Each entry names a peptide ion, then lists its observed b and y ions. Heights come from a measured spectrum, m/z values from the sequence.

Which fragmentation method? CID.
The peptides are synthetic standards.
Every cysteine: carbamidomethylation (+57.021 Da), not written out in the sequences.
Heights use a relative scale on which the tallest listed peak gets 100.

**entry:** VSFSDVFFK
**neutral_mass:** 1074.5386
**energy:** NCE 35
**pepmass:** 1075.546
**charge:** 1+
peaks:
m=334.176;h=3 "b(3)"
m=421.208;h=8 "b(4)"
m=441.250;h=100 "y(3)"
m=536.235;h=29 "b(5)"
m=540.318;h=83 "y(4)"
m=635.304;h=20 "b(6)"
m=655.345;h=24 "y(5)"
m=742.377;h=34 "y(6)"
m=782.372;h=37 "b(7)"
m=889.445;h=44 "y(7)"
m=929.440;h=24 "b(8)"
m=976.477;h=19 "y(8)"

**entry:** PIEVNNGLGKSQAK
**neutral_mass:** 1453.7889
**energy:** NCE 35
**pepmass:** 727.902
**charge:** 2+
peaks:
m=211.144;h=4 "b(2)"
m=218.150;h=4 "y(2)"
m=340.187;h=34 "b(3)"
m=346.208;h=3 "y(3)"
m=366.224;h=1 "y(7)++"
m=394.735;h=2 "y(8)++"
m=433.241;h=39 "y(4)"
m=439.255;h=21 "b(4)"
m=451.756;h=1 "y(9)++"
m=508.778;h=4 "y(10)++"
m=553.298;h=13 "b(5)"
m=555.301;h=4 "b(11)++"
m=558.312;h=21 "y(11)++"
m=561.336;h=9 "y(5)"
m=618.357;h=49 "y(6)"
m=619.330;h=16 "b(12)++"
m=622.833;h=100 "y(12)++"
m=654.849;h=11 "b(13)++"
m=667.341;h=13 "b(6)"
m=679.375;h=20 "y(13)++"
m=731.441;h=3 "y(7)"
m=788.462;h=35 "y(8)"
m=837.446;h=6 "b(8)"
m=894.468;h=6 "b(9)"
m=902.505;h=34 "y(9)"
m=1016.548;h=75 "y(10)"
m=1022.563;h=19 "b(10)"
m=1109.595;h=6 "b(11)"
m=1115.617;h=49 "y(11)"
m=1237.654;h=12 "b(12)"
m=1244.659;h=29 "y(12)"
m=1308.691;h=12 "b(13)"
m=1357.743;h=2 "y(13)"

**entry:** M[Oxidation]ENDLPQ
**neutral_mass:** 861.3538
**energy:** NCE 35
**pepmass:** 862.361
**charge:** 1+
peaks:
m=277.085;h=2 "b(2)"
m=391.128;h=3 "b(3)"
m=472.240;h=1 "y(4)"
m=506.155;h=10 "b(4)"
m=619.239;h=100 "b(5)"
m=716.292;h=2 "b(6)"

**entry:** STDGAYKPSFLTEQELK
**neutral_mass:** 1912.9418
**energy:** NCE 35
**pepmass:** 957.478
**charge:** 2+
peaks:
m=432.173;h=2 "b(5)"
m=517.298;h=3 "y(4)"
m=595.236;h=5 "b(6)"
m=596.316;h=2 "y(10)++"
m=646.341;h=2 "y(5)"
m=660.364;h=2 "y(11)++"
m=723.331;h=3 "b(7)"
m=741.896;h=2 "y(12)++"
m=747.388;h=6 "y(6)"
m=777.414;h=2 "y(13)++"
m=805.925;h=25 "y(14)++"
m=820.384;h=1 "b(8)"
m=827.883;h=3 "b(15)++"
m=860.472;h=5 "y(7)"
m=863.438;h=6 "y(15)++"
m=884.425;h=2 "b(16)++"
m=913.962;h=5 "y(16)++"
m=1007.541;h=2 "y(8)"
m=1054.484;h=3 "b(10)"
m=1094.573;h=4 "y(9)"
m=1167.568;h=5 "b(11)"
m=1191.626;h=100 "y(10)"
m=1268.616;h=3 "b(12)"
m=1319.721;h=17 "y(11)"
m=1397.658;h=5 "b(13)"
m=1482.784;h=9 "y(12)"
m=1525.717;h=3 "b(14)"
m=1654.760;h=6 "b(15)"
m=1767.844;h=2 "b(16)"

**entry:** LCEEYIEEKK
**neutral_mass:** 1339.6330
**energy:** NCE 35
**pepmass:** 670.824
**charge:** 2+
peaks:
m=274.122;h=20 "b(2)"
m=275.208;h=12 "y(2)"
m=403.165;h=8 "b(3)"
m=404.250;h=17 "y(3)"
m=405.224;h=3 "y(6)++"
m=532.207;h=11 "b(4)"
m=533.293;h=28 "y(4)"
m=534.266;h=9 "y(8)++"
m=597.771;h=4 "b(9)++"
m=614.282;h=99 "y(9)++"
m=646.377;h=29 "y(5)"
m=695.271;h=10 "b(5)"
m=808.355;h=10 "b(6)"
m=809.440;h=44 "y(6)"
m=937.397;h=15 "b(7)"
m=938.483;h=39 "y(7)"
m=1066.440;h=17 "b(8)"
m=1067.526;h=100 "y(8)"
m=1194.535;h=7 "b(9)"
m=1227.556;h=5 "y(9)"

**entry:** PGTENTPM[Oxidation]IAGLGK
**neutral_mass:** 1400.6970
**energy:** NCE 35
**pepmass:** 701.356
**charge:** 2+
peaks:
m=204.134;h=3 "y(2)"
m=256.129;h=6 "b(3)"
m=317.218;h=3 "y(3)"
m=374.240;h=23 "y(4)"
m=385.172;h=16 "b(4)"
m=445.277;h=23 "y(5)"
m=499.215;h=10 "b(5)"
m=558.361;h=10 "y(6)"
m=573.795;h=3 "y(11)++"
m=600.262;h=16 "b(6)"
m=624.319;h=6 "y(12)++"
m=652.829;h=6 "y(13)++"
m=802.449;h=100 "y(8)"
m=844.351;h=3 "b(8)"
m=903.497;h=29 "y(9)"
m=957.435;h=10 "b(9)"
m=1017.540;h=48 "y(10)"
m=1028.472;h=10 "b(10)"
m=1085.493;h=6 "b(11)"
m=1146.582;h=16 "y(11)"
m=1198.577;h=13 "b(12)"
m=1247.630;h=3 "y(12)"
m=1255.599;h=3 "b(13)"
m=1304.651;h=3 "y(13)"

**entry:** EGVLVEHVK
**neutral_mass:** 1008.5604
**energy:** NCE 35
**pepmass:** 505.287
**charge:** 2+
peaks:
m=187.071;h=10 "b(2)"
m=246.181;h=10 "y(2)"
m=286.140;h=30 "b(3)"
m=362.721;h=20 "y(6)++"
m=383.240;h=20 "y(3)"
m=412.255;h=20 "y(7)++"
m=440.766;h=20 "y(8)++"
m=512.283;h=80 "y(4)"
m=611.351;h=100 "y(5)"
m=724.435;h=100 "y(6)"
m=863.462;h=20 "b(8)"

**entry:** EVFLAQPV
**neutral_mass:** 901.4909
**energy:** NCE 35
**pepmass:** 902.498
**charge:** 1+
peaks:
m=343.198;h=3 "y(3)"
m=376.187;h=4 "b(3)"
m=489.271;h=9 "b(4)"
m=527.319;h=1 "y(5)"
m=560.308;h=21 "b(5)"
m=674.387;h=5 "y(6)"
m=688.366;h=100 "b(6)"
m=785.419;h=14 "b(7)"